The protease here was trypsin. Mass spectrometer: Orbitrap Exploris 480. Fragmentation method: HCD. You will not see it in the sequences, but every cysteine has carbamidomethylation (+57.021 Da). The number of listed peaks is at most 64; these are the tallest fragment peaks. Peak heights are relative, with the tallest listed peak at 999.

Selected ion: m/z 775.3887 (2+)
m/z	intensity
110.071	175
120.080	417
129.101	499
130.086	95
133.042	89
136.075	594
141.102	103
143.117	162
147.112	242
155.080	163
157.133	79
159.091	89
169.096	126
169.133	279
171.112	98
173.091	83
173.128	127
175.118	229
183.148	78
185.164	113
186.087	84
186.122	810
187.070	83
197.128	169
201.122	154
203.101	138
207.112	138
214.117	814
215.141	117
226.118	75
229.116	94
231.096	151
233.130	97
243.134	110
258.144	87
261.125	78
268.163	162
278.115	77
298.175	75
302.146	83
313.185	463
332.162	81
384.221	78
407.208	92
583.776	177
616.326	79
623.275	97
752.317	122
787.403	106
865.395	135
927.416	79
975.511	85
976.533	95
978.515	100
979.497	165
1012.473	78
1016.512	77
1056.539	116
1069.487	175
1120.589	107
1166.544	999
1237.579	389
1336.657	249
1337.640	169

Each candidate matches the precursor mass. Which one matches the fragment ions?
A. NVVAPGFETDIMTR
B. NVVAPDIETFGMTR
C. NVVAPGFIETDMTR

C (NVVAPGFIETDMTR).

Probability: 99%
Peak identities:
* 175.118 = y1
* 407.208 = y3
* 623.275 = y5
* 752.317 = y6
* 865.395 = y7
* 1012.473 = y8
* 1069.487 = y9
* 1166.544 = y10
* 583.776 = y10++
* 1237.579 = y11
* 1336.657 = y12
* 214.117 = b2
* 313.185 = b3
* 384.221 = b4
* 186.122 = a2
* 141.102 = internal AP-CO
* 143.117 = internal VA-CO
* 155.080 = internal PG
* 169.096 = internal AP
* 171.112 = internal VA
* 203.101 = internal ET-CO
* 226.118 = internal APG
* 231.096 = internal ET
* 243.134 = internal IE
* 268.163 = internal VAP
* 302.146 = internal PGF
* 120.080 = imm F